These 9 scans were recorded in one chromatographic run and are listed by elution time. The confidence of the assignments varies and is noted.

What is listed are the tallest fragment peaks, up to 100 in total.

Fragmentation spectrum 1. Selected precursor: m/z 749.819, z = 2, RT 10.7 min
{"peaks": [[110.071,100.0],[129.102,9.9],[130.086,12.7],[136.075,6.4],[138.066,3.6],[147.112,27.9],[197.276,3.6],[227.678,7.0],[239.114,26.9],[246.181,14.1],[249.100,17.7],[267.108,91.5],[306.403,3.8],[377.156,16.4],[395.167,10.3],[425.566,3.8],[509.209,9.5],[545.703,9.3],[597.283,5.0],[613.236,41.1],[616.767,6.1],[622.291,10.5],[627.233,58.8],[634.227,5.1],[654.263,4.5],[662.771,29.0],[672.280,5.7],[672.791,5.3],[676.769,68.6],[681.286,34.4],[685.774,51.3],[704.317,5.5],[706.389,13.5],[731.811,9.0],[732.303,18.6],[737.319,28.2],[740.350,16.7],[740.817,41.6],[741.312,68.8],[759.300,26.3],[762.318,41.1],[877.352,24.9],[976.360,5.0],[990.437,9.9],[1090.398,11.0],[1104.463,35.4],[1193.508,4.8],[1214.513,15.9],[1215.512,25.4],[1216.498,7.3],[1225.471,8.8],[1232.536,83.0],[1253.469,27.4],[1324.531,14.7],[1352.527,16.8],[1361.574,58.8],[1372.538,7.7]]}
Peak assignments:
147.112 → y1
246.181 → y2
740.350 → y7
877.352 → y8
990.437 → y9
1104.463 → y10
1232.536 → y11
616.767 → y11++
1361.574 → y12
681.286 → y12++
267.108 → b2
395.167 → b3
509.209 → b4
622.291 → b5
759.300 → b6
976.360 → b8
1090.398 → b10
545.703 → b10++
1253.469 → b11
627.233 → b11++
1352.527 → b12
676.769 → b12++
129.102 → y1-H2O
130.086 → y1-NH3
1214.513 → y11-H2O
1215.512 → y11-NH3
672.280 → y12-H2O++
249.100 → b2-H2O
377.156 → b3-H2O
239.114 → a2
1225.471 → a11
1324.531 → a12
740.817 → p-H2O++
741.312 → p-NH3++
110.071 → immonium H
136.075 → immonium Y
Sequence: HEQNIDC(cam)GGGYVK and a sodium ion in place of a proton (+21.982 Da), position not fixed by the fragments, probable

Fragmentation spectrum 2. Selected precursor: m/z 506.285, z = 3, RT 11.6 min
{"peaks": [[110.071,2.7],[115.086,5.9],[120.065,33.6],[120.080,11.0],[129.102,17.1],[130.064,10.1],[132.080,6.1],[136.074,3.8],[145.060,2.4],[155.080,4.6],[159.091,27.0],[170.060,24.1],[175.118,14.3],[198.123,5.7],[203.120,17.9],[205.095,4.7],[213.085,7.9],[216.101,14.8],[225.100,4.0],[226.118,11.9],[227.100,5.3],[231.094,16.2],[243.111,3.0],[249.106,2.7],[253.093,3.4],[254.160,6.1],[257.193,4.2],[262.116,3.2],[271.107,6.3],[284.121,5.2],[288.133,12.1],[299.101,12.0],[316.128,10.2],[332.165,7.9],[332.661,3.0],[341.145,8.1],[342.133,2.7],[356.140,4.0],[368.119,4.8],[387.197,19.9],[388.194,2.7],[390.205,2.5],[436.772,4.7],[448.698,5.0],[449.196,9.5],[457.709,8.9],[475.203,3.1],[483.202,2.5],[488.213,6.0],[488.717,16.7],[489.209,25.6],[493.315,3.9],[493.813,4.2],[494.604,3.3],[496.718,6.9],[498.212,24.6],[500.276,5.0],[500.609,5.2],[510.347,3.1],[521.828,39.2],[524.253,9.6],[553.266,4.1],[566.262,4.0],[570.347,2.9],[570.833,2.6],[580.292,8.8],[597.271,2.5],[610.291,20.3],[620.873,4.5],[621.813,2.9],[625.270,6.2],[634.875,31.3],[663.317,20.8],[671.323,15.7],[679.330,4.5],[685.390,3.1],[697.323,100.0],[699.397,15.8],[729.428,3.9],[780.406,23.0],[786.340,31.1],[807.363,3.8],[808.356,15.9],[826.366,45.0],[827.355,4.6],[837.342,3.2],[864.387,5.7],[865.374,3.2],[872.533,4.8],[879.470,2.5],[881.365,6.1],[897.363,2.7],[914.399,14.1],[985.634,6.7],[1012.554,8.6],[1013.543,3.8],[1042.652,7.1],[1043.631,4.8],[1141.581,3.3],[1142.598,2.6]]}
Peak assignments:
120.065 → y1
249.106 → y2
475.203 → y4
257.193 → b2
129.102 → b2++
510.347 → b4
872.533 → b8
436.772 → b8++
985.634 → b9
493.315 → b9++
1042.652 → b10
521.828 → b10++
570.347 → b11++
634.875 → b12++
699.397 → b13++
231.094 → y2-H2O
500.276 → p-H2O+++
500.609 → p-NH3+++
284.121 → int(GPE)
493.813 → b9++ isotope
Sequence: KKPRPPPALGPEET, confident

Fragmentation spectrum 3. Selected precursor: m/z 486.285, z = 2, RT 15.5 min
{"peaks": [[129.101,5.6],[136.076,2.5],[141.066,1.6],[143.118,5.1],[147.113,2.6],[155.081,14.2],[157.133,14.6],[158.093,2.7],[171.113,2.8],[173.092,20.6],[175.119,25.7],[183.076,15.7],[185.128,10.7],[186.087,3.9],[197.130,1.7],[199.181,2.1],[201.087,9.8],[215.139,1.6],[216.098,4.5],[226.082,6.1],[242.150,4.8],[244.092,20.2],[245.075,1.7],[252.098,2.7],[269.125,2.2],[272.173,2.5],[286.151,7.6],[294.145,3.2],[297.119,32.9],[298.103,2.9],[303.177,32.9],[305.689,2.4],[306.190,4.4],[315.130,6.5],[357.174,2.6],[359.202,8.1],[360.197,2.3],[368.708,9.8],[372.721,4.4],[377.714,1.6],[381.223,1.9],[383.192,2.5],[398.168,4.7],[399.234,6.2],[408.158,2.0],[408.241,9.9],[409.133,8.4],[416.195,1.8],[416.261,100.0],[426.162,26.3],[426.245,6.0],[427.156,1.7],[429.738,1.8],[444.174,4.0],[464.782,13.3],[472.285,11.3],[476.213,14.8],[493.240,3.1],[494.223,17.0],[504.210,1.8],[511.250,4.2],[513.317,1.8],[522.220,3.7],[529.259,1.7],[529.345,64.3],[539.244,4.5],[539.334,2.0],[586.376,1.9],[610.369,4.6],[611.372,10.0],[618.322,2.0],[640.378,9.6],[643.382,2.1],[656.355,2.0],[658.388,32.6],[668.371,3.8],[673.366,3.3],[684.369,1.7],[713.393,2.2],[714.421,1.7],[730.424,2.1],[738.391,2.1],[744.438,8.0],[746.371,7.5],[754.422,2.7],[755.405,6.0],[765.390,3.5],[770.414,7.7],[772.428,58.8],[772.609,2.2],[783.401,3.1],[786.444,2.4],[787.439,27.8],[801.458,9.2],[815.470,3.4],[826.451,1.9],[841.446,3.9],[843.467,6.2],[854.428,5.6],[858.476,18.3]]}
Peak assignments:
175.119 → y1
272.173 → y2
359.202 → y3
472.285 → y4
643.382 → y5
730.424 → y6
787.439 → y7
858.476 → y8
429.738 → y8++
185.128 → b2
242.150 → b3
399.234 → b8++
158.093 → y1-NH3
713.393 → y6-NH3
770.414 → y7-NH3
841.446 → y8-NH3
157.133 → a2
Sequence: IAGSK(carb)LSPR, probable

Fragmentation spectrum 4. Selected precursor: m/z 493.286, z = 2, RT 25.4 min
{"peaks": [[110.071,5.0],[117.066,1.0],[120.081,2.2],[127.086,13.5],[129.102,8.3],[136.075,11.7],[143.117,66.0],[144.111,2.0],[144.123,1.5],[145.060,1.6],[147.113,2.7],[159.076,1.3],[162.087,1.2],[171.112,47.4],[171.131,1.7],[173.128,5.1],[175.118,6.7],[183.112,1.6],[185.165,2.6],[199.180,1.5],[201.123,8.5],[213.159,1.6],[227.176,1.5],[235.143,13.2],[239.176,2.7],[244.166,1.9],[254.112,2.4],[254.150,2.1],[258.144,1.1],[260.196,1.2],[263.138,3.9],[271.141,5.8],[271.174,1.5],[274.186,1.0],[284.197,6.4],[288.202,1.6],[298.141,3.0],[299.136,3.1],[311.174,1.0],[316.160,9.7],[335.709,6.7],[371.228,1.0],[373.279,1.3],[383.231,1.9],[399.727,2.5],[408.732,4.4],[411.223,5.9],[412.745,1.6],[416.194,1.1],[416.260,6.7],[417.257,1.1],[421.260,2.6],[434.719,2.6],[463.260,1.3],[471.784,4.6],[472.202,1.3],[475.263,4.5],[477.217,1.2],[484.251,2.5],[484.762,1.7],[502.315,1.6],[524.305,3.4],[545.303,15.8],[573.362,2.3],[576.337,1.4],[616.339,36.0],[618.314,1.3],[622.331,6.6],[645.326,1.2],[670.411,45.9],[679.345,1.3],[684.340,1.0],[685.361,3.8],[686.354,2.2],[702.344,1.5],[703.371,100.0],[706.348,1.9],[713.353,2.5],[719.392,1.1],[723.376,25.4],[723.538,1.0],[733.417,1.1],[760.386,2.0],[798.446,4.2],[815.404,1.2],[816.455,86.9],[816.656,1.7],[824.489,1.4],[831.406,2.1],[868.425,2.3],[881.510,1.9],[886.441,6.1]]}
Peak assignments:
147.113 → y1
260.196 → y2
373.279 → y3
573.362 → y5
670.411 → y6
335.709 → y6++
421.260 → y7++
145.060 → b2
316.160 → b3
484.251 → b5
129.102 → y1-H2O
824.489 → y7-NH3
412.745 → y7-NH3++
881.510 → y8-NH3
299.136 → b3-NH3
298.141 → b6-H2O++
411.223 → b8-H2O++
117.066 → a2
Sequence: SGK(carb)PAELLK, possible

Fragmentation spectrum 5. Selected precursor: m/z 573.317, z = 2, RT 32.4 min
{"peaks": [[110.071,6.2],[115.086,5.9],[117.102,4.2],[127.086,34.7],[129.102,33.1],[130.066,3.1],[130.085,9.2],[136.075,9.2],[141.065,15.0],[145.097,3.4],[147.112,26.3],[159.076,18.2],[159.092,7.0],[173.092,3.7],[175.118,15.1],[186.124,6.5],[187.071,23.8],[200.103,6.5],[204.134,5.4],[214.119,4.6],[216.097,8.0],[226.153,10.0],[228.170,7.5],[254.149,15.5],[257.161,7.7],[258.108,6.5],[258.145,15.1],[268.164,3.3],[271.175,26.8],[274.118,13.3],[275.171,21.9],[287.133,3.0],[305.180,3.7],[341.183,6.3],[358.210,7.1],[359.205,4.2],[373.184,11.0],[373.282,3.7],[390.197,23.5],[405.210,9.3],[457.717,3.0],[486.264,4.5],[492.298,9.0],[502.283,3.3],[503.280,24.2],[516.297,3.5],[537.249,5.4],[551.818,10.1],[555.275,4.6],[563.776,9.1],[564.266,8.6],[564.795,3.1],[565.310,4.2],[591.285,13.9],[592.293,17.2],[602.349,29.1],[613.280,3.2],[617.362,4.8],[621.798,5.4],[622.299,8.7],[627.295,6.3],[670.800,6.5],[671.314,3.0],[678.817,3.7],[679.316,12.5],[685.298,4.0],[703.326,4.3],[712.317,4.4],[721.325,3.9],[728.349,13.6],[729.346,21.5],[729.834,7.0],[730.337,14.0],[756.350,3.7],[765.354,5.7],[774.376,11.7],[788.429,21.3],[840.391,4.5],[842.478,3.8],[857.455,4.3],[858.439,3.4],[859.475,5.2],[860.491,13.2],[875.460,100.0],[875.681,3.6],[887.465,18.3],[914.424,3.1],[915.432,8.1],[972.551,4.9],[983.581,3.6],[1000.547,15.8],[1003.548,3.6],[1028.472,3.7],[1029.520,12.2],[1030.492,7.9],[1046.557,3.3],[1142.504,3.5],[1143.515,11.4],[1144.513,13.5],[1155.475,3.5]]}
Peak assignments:
147.112 → y1
275.171 → y2
390.197 → y3
503.280 → y4
602.349 → y5
788.429 → y6
875.460 → y7
1046.557 → y8
271.175 → b2
358.210 → b3
129.102 → y1-H2O
130.085 → y1-NH3
257.161 → y2-H2O
258.145 → y2-NH3
857.455 → y7-H2O
858.439 → y7-NH3
254.149 → b2-NH3
341.183 → b3-NH3
373.184 → int(SWV)
159.092 → immonium W
Sequence: VK(carb)SWVIDQK, probable

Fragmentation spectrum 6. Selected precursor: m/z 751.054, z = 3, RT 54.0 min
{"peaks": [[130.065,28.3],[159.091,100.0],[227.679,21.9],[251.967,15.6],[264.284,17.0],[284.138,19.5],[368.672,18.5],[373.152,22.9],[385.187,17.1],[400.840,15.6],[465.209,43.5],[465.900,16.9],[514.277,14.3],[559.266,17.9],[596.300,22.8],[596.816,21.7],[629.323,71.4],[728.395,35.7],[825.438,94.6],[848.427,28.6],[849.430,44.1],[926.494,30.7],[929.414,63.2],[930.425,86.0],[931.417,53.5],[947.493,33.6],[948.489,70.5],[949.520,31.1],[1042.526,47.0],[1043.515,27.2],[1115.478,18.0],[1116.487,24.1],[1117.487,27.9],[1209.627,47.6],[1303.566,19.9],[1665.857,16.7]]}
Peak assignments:
629.323 → y6
825.438 → y8
926.494 → y9
1209.627 → y11
849.430 → y15++
728.395 → b8
1042.526 → b10
596.300 → y11-H2O++
385.187 → int(PWT)
159.091 → immonium W
Sequence: KAPSVASSWQPWTPVPQAGEK, probable

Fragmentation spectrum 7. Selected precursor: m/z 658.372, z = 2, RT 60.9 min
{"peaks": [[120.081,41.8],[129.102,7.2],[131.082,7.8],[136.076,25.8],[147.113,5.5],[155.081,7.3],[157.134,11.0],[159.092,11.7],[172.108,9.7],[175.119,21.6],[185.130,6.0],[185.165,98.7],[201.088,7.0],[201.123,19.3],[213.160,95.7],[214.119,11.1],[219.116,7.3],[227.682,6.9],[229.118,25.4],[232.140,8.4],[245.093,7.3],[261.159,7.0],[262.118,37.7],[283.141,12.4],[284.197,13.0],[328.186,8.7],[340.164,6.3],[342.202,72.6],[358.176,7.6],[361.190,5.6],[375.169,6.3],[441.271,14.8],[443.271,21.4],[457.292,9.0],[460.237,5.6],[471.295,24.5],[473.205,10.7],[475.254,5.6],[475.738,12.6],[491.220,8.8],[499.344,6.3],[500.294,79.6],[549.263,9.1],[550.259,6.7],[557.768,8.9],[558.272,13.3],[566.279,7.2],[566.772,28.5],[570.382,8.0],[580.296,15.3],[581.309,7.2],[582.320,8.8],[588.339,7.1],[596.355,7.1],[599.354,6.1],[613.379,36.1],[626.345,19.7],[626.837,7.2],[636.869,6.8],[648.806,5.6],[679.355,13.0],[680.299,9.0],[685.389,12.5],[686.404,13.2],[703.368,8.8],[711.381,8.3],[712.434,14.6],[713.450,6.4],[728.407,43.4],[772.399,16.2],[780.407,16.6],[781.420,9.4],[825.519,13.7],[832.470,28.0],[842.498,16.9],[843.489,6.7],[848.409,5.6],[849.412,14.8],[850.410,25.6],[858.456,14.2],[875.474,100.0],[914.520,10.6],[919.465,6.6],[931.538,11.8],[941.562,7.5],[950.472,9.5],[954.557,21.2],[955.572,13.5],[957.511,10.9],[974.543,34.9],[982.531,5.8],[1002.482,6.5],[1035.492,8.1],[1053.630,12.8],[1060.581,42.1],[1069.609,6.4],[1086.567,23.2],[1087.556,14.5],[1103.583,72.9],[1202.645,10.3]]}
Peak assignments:
175.119 → y1
443.271 → y3
500.294 → y4
613.379 → y5
728.407 → y6
875.474 → y7
974.543 → y8
1103.583 → y9
1202.645 → y10
213.160 → b2
342.202 → b3
441.271 → b4
588.339 → b5
703.368 → b6
596.355 → y5-NH3
711.381 → y6-NH3
957.511 → y8-NH3
1086.567 → y9-NH3
185.165 → a2
155.081 → int(GP)
201.123 → int(VE-CO)
229.118 → int(VE)
328.186 → int(VEV)
475.254 → int(VEVF)
120.081 → immonium F
Sequence: IVEVFDIGPK(carb)R, probable

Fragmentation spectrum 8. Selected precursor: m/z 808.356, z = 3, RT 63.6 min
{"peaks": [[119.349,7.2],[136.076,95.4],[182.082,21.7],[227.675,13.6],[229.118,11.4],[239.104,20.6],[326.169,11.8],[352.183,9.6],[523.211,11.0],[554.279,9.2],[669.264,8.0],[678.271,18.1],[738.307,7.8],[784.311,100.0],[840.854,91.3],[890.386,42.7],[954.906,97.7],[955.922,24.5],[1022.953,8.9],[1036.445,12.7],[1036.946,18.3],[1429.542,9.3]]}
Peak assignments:
182.082 → y1
239.104 → y2
352.183 → y3
738.307 → b7
678.271 → b12++
784.311 → b14++
840.854 → b15++
890.386 → b16++
954.906 → b17++
1036.445 → b18++
669.264 → b12-H2O++
229.118 → int(DI)
326.169 → int(PDI)
554.279 → int(PDIVE)
136.076 → immonium Y
1036.946 → b18++ isotope
Sequence: HGEGGHYHYDTTPDIVEYLGY, probable

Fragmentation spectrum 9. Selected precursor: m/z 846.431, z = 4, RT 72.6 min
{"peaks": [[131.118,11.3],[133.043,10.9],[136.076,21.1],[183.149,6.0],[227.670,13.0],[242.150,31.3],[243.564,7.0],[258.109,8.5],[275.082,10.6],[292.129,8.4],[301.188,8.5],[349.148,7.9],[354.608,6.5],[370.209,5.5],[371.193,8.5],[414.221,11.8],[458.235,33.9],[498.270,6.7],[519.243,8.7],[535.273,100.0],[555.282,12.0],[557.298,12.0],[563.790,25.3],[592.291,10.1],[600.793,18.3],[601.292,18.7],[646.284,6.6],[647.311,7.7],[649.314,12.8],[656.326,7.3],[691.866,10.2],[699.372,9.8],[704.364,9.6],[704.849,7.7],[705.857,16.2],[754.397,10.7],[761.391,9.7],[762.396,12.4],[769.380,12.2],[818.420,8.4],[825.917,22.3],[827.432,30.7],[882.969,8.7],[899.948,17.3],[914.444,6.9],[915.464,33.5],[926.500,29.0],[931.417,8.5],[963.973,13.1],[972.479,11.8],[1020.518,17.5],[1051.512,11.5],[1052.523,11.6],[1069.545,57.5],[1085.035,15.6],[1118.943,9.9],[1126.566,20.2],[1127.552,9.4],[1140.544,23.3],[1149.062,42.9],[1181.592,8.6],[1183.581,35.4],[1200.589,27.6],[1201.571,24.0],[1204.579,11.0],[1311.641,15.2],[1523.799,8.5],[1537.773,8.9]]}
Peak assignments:
301.188 → y3
557.298 → y6
704.364 → y7
761.391 → y8
818.420 → y9
915.464 → y10
458.235 → y10++
972.479 → y11
1069.545 → y12
535.273 → y12++
1126.566 → y13
563.790 → y13++
1183.581 → y14
592.291 → y14++
1311.641 → y16
656.326 → y16++
699.372 → b5
827.432 → b6
414.221 → b6++
926.500 → b7
1200.589 → b9
600.793 → b9++
649.314 → b10++
705.857 → b11++
1523.799 → b12
762.396 → b12++
1052.523 → y12-NH3
555.282 → y13-NH3++
825.917 → b14-NH3++
963.973 → b16-NH3++
1149.062 → b21-NH3++
258.109 → int(EQ)
275.082 → int(C(cam)N)
292.129 → int(YQ)
349.148 → int(YQG)
371.193 → int(LEQ)
133.043 → immonium C(cam)
136.076 → immonium Y
601.292 → b9++ isotope
Sequence: RK(carb)ELEQVC(cam)NPIISGLYQGAGGPGPGGFGAQGPK, likely / (carb)-RKELEQVC(cam)NPIISGLYQGAGGPGPGGFGAQGPK, unlikely
Positional isomers that this scan does not fully resolve.

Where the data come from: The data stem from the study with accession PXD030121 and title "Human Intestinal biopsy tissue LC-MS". Material from Homo sapiens was analysed. Biopsy ground in liquid nitrogen, TCA/acetone precipitation, urea solubilisation, reduction/alkylation, trypsin digestion; EASY-nLC 1200 nanoflow LC, Orbitrap Exploris 480, label-free. The sample: material: colon biopsy tissue; clinical group: severe ulcerative colitis; treatment: none (no infliximab history). Digestion enzyme: trypsin. Fragmentation by HCD; spectra measured on Orbitrap Exploris 480.